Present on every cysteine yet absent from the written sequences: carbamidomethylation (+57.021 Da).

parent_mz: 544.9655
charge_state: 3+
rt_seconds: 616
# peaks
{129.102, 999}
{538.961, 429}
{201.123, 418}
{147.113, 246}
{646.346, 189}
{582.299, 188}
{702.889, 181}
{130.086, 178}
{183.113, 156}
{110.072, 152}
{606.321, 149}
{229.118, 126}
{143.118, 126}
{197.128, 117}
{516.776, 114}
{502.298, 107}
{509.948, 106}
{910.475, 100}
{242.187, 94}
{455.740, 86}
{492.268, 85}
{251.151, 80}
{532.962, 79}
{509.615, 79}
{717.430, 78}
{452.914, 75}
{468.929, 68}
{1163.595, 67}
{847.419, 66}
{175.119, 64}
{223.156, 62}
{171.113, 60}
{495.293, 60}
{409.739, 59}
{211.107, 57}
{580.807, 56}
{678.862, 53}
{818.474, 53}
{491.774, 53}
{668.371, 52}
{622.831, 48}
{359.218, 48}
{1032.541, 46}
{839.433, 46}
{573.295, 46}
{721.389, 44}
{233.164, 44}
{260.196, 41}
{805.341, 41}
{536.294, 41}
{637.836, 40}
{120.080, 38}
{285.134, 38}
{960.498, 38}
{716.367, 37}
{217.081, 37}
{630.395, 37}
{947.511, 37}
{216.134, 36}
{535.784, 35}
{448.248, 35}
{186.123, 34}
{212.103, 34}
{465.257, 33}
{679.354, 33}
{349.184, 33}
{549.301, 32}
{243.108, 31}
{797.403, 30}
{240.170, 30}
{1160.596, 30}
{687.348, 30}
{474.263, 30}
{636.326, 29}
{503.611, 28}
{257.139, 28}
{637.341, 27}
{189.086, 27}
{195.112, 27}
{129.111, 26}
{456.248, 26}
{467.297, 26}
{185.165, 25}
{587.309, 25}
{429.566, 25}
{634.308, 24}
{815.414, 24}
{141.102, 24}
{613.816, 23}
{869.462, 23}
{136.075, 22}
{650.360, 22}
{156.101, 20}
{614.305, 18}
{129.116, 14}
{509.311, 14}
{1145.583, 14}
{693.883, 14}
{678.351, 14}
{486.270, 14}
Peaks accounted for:
y1 147.113
y2 260.196
y4 502.298
y5 630.395
y6 717.430
y6^2 359.218
y7 818.474
y7^2 409.739
y8 947.511
y8^2 474.263
y10 1163.595
y10^2 582.299
y11^2 646.346
y12^2 702.889
y12^3 468.929
b2 229.118
b7 815.414
b12^2 687.348
y1-H2O 129.102
y1-NH3 130.086
y2-H2O 242.187
y8-H2O^2 465.257
y10-H2O 1145.583
y10-H2O^2 573.295
y11-H2O^2 637.341
y11-NH3^2 637.836
y12-H2O^2 693.883
b2-H2O 211.107
b7-H2O 797.403
b12-H2O^2 678.351
a2 201.123
precursor-H2O^3 538.961
Proposed peptide: EVLKSEETSKNQIK
Match probability: 99%
Alternative assignments: none
Modified residues: none | Taxon: Homo sapiens | Neutral mass: 1631.875 Da

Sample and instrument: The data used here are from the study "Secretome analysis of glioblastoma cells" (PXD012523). Material from Homo sapiens was analysed. Recorded for this sample: strain: LN308 glioblastoma cell line; material: conditioned medium (secretome); medium: serum-free DMEM; extract: ethanol-precipitated proteins, tryptic digest. Digestion enzyme: trypsin. Fragment spectra were generated by HCD and measured on Q Exactive.